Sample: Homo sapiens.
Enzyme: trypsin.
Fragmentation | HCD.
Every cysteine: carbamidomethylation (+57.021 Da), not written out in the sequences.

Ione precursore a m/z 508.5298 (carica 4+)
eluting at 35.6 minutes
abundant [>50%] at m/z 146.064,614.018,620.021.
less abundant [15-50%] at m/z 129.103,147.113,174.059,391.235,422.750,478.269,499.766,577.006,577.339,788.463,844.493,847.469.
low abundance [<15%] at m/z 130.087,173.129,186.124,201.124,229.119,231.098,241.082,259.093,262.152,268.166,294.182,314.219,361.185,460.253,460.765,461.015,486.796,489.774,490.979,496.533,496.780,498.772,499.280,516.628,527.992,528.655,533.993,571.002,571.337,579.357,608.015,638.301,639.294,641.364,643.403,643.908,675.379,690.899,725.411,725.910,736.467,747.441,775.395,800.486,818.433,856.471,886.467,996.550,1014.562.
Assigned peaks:
mz,ion
129.103,y1-H2O
130.087,y1-NH3
146.064,a1
147.113,y1
174.059,b1
186.124,internal GK
231.098,internal EE-CO
241.082,internal EE-H2O
259.093,internal EE
268.166,internal PGI
294.182,y2
314.219,internal GKK
391.235,y3
422.750,y8 2+
460.253,y4-H2O
478.269,y4
486.796,y9 2+
490.979,y14 3+
533.993,y15 3+
577.006,y16 3+
577.339,y5
579.357,y11 2+
620.021,y17 3+
643.403,y12 2+
643.908,y12 2+ isotope
747.441,y7
800.486,y15 2+
844.493,y8
Candidate sequences:
* [Acetyl]-MEEEGKKGKKPGIVSPFK (99%)
Mods: acetylation on the N-terminus; Share of listed intensity explained: 59%; Bond coverage: 14 of 17; Protein match: Cerebral cavernous malformations 2 protein (CCM2, Q9BSQ5); Taxon: Homo sapiens; Measured neutral mass: 2030.090 Da